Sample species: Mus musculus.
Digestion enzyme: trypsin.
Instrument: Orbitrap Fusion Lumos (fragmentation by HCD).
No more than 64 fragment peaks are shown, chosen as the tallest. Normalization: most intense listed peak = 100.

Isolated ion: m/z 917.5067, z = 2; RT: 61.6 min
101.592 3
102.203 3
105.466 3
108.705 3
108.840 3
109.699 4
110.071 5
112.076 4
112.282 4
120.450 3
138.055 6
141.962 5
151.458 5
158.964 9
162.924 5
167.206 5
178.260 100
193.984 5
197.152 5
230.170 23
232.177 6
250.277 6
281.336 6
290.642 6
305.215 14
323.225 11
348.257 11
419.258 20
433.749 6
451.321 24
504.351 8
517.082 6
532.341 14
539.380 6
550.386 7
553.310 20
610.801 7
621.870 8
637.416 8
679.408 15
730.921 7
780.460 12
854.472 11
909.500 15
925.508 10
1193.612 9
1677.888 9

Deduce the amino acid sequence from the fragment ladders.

For precursor m/z 917.5067 and charge 2+: neutral mass 1832.999 Da.

y series, reading in from the C-terminus, initial value water plus a proton (19.018):
y1 451.321: +432.303 = K(+304.21)
y2 550.386: +99.065 = V
y3 637.416: +87.030 = S
y5 854.472: +217.056 = a gap, perhaps C(+57.02) + G
y6 925.508: +71.036 = A
What remains between the final y ion and the whole peptide (MH+)? 908.50 = residues left unassigned

The b ladder begins at 1.007 (a proton) and is read from the N-terminus:
b1 419.258: +418.251 = N with the terminal +304.21
b2 532.341: +113.083 = L/I
b3 679.408: +147.067 = F
b4 780.460: +101.052 = T
b5 909.500: +129.040 = E

Reading, N- to C-terminus: (tmtpro)-NLFTEA[gap 217.056]SVK(tmtpro) (unresolved stretches are given as masses). L is written for L/I.

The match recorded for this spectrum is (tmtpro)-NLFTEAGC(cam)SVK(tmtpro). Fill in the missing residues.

Gap 217.056 -> GC(cam) (217.052)
Whole peptide: calculated 1832.995 Da, measured 1832.999.

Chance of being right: 99%
Assignments: y1+ 451.321 | b1+ 419.258 | b3+ 679.408 | b5+ 909.500 | tag ion 305.215 | b2+ 532.341 | b4+ 780.460 | y5+ 854.472 | y6+ 925.508 | a2+ 504.351 | y3+ 637.416 | y2+ 550.386